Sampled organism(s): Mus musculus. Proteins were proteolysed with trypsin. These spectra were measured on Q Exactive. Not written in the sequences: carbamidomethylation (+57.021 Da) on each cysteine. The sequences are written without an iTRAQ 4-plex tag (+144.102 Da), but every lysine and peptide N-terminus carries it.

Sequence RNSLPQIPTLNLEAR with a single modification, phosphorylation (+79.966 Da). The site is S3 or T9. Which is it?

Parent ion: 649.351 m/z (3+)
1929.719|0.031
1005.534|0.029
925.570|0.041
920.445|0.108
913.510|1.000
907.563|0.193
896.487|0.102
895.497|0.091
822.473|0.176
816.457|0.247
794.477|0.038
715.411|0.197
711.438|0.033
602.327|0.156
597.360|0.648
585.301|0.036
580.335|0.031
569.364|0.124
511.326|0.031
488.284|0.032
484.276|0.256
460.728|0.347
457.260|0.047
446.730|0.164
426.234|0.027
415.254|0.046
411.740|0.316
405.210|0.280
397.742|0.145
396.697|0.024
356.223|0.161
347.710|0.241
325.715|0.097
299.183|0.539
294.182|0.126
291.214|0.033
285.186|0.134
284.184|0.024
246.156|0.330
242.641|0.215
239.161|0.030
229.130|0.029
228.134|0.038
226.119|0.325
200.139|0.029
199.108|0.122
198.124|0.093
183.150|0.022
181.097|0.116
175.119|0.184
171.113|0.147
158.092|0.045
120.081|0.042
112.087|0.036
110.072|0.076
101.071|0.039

Take b6^2+ at 460.728, y7 at 816.457 and y8 at 913.510: this evidence fits S3 and not T9. The site of modification is S3; the peptide is RNS[Phospho]LPQIPTLNLEAR.

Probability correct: 99%
Peak assignments: 101.071 (immonium Q), 112.087 (immonium R-NH3), 158.092 (y1-NH3), 171.113 (internal PT-CO), 175.119 (y1), 181.097 (internal PT-H2O), 198.124 (internal PQ-CO), 199.108 (internal PT), 200.139 (internal LN-CO), 226.119 (internal PQ), 228.134 (internal LN), 229.130 (y2-NH3), 242.641 (b3-H3PO4^2+), 246.156 (y2), 299.183 (b4-H3PO4^2+), 347.710 (b5-H3PO4^2+), 396.697 (b5^2+), 411.740 (b6-H3PO4^2+), 415.254 (b2), 426.234 (internal PTLN), 457.260 (y8^2+), 460.728 (b6^2+), 484.276 (b3-H3PO4), 488.284 (y4), 585.301 (y5-NH3), 597.360 (b4-H3PO4), 602.327 (y5), 715.411 (y6), 816.457 (y7), 822.473 (b6-H3PO4), 895.497 (y8-H2O), 896.487 (y8-NH3), 913.510 (y8), 920.445 (b6)